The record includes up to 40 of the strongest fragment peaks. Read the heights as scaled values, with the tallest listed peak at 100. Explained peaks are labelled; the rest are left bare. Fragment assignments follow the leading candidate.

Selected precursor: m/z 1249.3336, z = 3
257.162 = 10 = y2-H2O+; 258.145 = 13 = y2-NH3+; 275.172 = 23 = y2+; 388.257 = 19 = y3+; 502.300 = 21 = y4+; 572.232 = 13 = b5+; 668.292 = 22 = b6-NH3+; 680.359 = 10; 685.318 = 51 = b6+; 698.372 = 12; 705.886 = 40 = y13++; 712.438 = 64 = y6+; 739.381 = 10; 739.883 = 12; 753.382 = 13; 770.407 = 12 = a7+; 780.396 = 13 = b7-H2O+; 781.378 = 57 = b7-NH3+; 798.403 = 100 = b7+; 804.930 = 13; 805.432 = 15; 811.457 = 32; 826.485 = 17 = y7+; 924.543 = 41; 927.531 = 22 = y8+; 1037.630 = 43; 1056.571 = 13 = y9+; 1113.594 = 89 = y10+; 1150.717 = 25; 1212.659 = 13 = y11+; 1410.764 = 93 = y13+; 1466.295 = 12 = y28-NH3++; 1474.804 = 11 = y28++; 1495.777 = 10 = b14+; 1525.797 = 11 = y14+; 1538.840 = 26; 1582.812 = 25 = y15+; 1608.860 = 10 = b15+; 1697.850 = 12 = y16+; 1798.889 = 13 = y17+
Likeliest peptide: ANQEELLPEGSITLIILLTDGDPTVGETNPLNIQK (firm)
Mods: none | Molecular formula: C164H273N41O58 | Error: +3.1 ppm | Explained intensity: 76% | Bonds covered: 19 of 34 | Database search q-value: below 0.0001 | Taxon: Bos taurus | Observed mass: 3744.979 Da | Residues whose order the peaks leave open: A1-E5, P8-L14, P23-T24, P30-L31, Q34-K35

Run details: Sample organism: Mus musculus. The sample: strain: MIN6; material: small extracellular vesicles from beta cells; treatment: pro-inflammatory cytokines. For digestion, trypsin was used. How were the spectra acquired? On Orbitrap Fusion Lumos, using HCD.